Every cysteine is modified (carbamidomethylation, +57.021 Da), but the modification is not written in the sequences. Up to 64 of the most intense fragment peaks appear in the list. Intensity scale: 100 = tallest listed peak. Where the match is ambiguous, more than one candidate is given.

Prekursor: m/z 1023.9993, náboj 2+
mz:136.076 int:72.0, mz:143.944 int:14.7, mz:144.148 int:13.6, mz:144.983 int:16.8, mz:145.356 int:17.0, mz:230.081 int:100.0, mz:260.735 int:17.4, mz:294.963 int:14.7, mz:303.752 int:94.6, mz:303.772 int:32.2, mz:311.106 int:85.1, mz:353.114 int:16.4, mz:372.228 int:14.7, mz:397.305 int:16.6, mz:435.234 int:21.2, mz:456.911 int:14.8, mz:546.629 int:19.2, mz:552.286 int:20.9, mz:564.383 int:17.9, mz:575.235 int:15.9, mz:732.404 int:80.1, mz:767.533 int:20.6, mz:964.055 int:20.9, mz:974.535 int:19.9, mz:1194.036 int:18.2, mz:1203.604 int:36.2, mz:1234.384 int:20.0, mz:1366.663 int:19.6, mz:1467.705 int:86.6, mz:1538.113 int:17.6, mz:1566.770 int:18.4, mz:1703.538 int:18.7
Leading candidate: YM(ox)IGVTYGGDEIPLSPYR
Confidence in the match: 0.90
PTMs: oxidation on M2
Molecular formula: C93H139N21O29S
Precursor mass error: +3.5 ppm
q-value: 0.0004
Protein match: Filamin B (FLNB, A0A5F5PVA4)
Residues: 1619-1636
Neutral mass: 2045.984 Da
Labelled peaks: 1467.705 = y13, 311.106 = b2, 732.404 = y6, 136.076 = imm Y, 1203.604 = y11, 435.234 = y3, 974.535 = y8, 1366.663 = y12, 1566.770 = y14

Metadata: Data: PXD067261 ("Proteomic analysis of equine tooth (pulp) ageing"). Taxon: Equus caballus. Label-free proteomics of horse cheek tooth dental pulp to characterise protein changes with ageing and dental disease. Teeth came from mature adult, old healthy and diseased (apical infection) horses, with old healthy teeth as age-matched controls for disease. Sample conditions: material: dental pulp of cheek tooth; extract: guanidine hydrochloride extract. Protein cleavage by trypsin. MS used: Q Exactive HF.